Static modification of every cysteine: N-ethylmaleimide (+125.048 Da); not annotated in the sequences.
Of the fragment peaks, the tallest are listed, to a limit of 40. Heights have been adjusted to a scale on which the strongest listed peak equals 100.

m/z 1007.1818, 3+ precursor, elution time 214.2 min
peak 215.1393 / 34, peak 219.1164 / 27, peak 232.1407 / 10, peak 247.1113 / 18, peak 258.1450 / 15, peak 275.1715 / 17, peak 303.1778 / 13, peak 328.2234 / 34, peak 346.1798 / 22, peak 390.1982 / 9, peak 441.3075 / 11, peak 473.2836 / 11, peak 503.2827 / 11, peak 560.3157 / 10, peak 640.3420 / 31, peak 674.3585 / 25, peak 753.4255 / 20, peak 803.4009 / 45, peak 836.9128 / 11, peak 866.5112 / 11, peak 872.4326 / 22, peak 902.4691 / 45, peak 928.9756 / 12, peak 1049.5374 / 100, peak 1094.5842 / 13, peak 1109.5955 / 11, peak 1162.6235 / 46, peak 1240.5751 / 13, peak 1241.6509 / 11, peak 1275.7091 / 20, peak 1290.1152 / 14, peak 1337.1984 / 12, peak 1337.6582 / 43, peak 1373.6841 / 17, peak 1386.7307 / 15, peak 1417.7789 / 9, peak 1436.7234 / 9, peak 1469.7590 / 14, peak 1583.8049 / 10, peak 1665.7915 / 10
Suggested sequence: TLLIVSHDQSFLDNVCNEIIHLDQK 99%
Elemental formula: C133H211N35O43S | Theoretical neutral mass: 3018.5121 Da | Cleavages seen: 17 of 24 | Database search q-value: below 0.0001 | Neutral mass: 3018.524 Da
Peak identities:
peak 215.1393 / 34 <b2>, peak 219.1164 / 27 <?>, peak 232.1407 / 10 <?>, peak 247.1113 / 18 <?>, peak 258.1450 / 15 <y2-NH3>, peak 275.1715 / 17 <y2>, peak 303.1778 / 13 <?>, peak 328.2234 / 34 <b3>, peak 346.1798 / 22 <?>, peak 390.1982 / 9 <y3>, peak 441.3075 / 11 <b4>, peak 473.2836 / 11 <?>, peak 503.2827 / 11 <y4>, peak 560.3157 / 10 <?>, peak 640.3420 / 31 <y5>, peak 674.3585 / 25 <?>, peak 753.4255 / 20 <y6>, peak 803.4009 / 45 <?>, peak 836.9128 / 11 <?>, peak 866.5112 / 11 <y7>, peak 872.4326 / 22 <?>, peak 902.4691 / 45 <?>, peak 928.9756 / 12 <?>, peak 1049.5374 / 100 <?>, peak 1094.5842 / 13 <b10>, peak 1109.5955 / 11 <y9>, peak 1162.6235 / 46 <?>, peak 1240.5751 / 13 <y20 2+>, peak 1241.6509 / 11 <b11>, peak 1275.7091 / 20 <?>, peak 1290.1152 / 14 <y21 2+>, peak 1337.1984 / 12 <?>, peak 1337.6582 / 43 <y10>, peak 1373.6841 / 17 <?>, peak 1386.7307 / 15 <?>, peak 1417.7789 / 9 <?>, peak 1436.7234 / 9 <y11>, peak 1469.7590 / 14 <b13>, peak 1583.8049 / 10 <b14>, peak 1665.7915 / 10 <y13>

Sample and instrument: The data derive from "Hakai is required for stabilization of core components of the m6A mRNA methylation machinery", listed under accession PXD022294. In terms of species, the sample is from Drosophila melanogaster. Recorded for this sample: strain: S2R+; material: cells; genotype: control knockdown (lacZ dsRNA). Digestion was done with trypsin. For these measurements the instrument was Q Exactive Plus and fragmentation was done by HCD.